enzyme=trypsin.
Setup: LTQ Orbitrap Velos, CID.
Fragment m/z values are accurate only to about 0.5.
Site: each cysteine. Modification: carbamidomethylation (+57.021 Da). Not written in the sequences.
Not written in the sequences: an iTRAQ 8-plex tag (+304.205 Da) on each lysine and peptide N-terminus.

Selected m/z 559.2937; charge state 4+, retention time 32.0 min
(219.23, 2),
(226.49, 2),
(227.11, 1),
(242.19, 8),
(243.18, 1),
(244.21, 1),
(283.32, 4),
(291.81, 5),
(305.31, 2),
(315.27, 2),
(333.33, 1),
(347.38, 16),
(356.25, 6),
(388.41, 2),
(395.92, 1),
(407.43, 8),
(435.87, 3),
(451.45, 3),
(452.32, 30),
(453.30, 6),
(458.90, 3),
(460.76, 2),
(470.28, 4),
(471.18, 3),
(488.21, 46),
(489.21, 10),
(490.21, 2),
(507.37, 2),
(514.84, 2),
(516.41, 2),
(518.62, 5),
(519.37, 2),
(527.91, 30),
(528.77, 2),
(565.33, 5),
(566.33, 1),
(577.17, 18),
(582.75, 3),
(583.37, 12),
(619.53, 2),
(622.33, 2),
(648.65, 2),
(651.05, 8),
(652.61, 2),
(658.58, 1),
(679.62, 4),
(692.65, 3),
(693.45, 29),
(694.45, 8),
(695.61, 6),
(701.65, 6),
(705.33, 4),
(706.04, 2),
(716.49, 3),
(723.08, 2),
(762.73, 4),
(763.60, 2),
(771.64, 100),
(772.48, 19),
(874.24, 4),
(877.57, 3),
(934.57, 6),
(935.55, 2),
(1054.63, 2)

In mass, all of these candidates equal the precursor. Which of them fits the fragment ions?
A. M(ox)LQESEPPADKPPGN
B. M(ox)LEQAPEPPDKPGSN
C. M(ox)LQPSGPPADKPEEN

Answer: C
Totals of matched b and y ions: 4 for A, 5 for B and 13 for C.

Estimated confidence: very high
Assignments: 347.38 b3++; 452.32 b1; 453.30 b1 isotope; 470.28 y4-H2O; 488.21 y4; 489.21 y4 isotope; 507.37 b7-H2O++; 565.33 b2; 566.33 b2 isotope; 651.05 y9++; 679.62 y10++; 693.45 b3; 694.45 b3 isotope; 771.64 y12++; 874.24 b11++; 877.57 b5; 934.57 b6; 935.55 b6 isotope